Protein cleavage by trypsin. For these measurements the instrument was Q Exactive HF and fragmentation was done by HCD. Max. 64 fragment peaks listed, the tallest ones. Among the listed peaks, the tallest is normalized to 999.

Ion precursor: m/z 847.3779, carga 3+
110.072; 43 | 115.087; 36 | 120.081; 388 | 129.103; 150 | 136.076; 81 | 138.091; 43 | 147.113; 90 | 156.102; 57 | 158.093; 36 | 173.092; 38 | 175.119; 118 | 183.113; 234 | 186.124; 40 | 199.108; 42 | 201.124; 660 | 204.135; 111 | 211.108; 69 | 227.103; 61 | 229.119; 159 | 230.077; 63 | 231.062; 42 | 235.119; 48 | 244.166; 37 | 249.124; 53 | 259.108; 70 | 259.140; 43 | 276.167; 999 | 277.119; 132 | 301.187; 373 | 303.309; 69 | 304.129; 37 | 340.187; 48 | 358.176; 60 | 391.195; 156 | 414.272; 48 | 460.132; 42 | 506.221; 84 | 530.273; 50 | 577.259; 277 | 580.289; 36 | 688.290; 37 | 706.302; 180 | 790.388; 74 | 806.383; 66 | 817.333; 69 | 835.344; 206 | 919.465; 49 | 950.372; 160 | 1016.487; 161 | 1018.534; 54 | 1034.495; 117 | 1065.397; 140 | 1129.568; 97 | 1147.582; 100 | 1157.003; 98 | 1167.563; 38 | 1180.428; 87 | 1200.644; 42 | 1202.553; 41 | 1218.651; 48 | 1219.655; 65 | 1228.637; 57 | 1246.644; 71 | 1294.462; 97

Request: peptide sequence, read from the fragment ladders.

Precursor m/z 847.3779 at 3+ works out to 2539.112 Da neutral mass.

Stepping through the y ions from the C-terminus, beginning from water plus a proton (19.018):
y1 175.119: +156.101 = R
y2 276.167: +101.048 = T
y3 391.195: +115.028 = D
y4 506.221: +115.026 = D
y5 577.259: +71.038 = A
y6 706.302: +129.043 = E
y7 835.344: +129.042 = E
y8 950.372: +115.028 = D
y9 1065.397: +115.025 = D
y10 1180.428: +115.031 = D
y11 1294.462: +114.034 = N
Spacing between the final y ion and MH+: 1245.66 = a gap of unknown composition

Take a proton (1.007) as the start and read the b series from the N-terminus:
b2 229.119: +228.112 = a mass that would fit D + L/I, or E + V, or M + P
b? 1034.495: +805.376 = a gap of unknown composition
b? 1147.582: +113.087 = L/I
b? 1246.644: +99.062 = V

Together the steps give [228.112][805.376]LVNDDDEEADDTR, with each open stretch written as its mass. I and L are not distinguished.

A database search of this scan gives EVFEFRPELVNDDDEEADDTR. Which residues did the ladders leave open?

Gap 228.112 -> EV (228.111)
Gap 805.376 -> FEFRPE (805.376)
Its calculated mass is 2539.099 Da, and the precursor gives 2539.112.

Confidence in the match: 99%
Marked peaks:
120.081,imm(F)
158.093,y1-NH3
175.119,y1
199.108,internal PE-CO
201.124,a2
211.108,b2-H2O
227.103,internal PE
229.119,b2
230.077,internal ND
231.062,internal DD
249.124,internal FE-CO
259.108,internal FE-H2O
259.140,y2-NH3
276.167,y2
277.119,internal FE
340.187,internal PEL
358.176,b3-H2O
391.195,y3
460.132,internal NDDD
506.221,y4
530.273,internal EFRP
577.259,y5
580.289,internal FEFR
688.290,y6-H2O
706.302,y6
790.388,b6-H2O
817.333,y7-H2O
835.344,y7
950.372,y8
1016.487,b8-H2O
1034.495,b8
1065.397,y9
1129.568,b9-H2O
1147.582,b9
1180.428,y10
1218.651,a10
1219.655,a10 iso1
1228.637,b10-H2O
1246.644,b10
1294.462,y11